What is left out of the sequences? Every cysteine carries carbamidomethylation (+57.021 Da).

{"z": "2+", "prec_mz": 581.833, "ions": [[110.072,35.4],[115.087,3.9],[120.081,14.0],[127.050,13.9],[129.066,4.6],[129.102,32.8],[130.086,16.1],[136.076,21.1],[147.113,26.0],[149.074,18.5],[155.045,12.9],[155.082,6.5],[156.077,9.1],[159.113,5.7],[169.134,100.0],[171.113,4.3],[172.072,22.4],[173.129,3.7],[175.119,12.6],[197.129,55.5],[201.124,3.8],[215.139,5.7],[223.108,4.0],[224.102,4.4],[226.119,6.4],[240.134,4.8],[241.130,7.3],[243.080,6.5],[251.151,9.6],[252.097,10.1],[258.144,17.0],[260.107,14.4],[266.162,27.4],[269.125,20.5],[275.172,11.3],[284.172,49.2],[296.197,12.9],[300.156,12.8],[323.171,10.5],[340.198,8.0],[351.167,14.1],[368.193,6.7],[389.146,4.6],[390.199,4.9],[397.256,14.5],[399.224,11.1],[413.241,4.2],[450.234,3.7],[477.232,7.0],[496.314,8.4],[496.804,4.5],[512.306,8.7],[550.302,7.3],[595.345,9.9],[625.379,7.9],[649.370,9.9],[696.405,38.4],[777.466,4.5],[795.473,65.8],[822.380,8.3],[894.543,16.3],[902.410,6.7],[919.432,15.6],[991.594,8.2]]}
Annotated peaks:
147.113,y1 +K
284.172,y2 +H
397.256,y3 +I
696.405,y6 +AEV
795.473,y7 +V
894.543,y8 +V
991.594,y9 +P
172.072,b2 +GN
269.125,b3 +P
368.193,b4 +V
129.102,y1-H2O
130.086,y1-NH3
266.162,y2-H2O
777.466,y7-H2O
155.045,b2-NH3
252.097,b3-NH3
351.167,b4-NH3
450.234,b5-NH3
241.130,a3
340.198,a4
169.134,internal PV-CO
171.113,internal VA
197.129,internal PV
251.151,internal IH
296.197,internal PVV
300.156,internal VAE
399.224,internal VVAE
413.241,internal AEVI
595.345,internal PVVAEV
110.072,H immonium
Match: GNPVVAEVIHK
Probability: 99%
Chemical formula: C52H87N15O15; Cleavages seen: 7 of 10; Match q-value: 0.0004; Neutral mass: 1161.651 Da; Order not shown by the fragments: G1-N2, A6-V8

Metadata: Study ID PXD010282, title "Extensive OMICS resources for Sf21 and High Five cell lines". Organisms in this study: Spodoptera frugiperda and Trichoplusia ni. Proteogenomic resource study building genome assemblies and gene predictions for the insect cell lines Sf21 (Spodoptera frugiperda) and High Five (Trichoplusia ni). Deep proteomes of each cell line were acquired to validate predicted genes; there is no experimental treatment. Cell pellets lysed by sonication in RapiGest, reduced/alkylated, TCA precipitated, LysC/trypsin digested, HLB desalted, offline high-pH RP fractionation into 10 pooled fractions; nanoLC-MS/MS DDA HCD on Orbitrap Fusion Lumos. Conditions of this sample: strain: Sf21; material: cells; extract: tryptic peptides, high pH reversed-phase prefractionated; method: MaxQuant Andromeda peak list, HCD FTMS. Protein digestion was performed with trypsin. Multiply charged fragments may be listed at their singly charged m/z, since the data were charge-deconvoluted.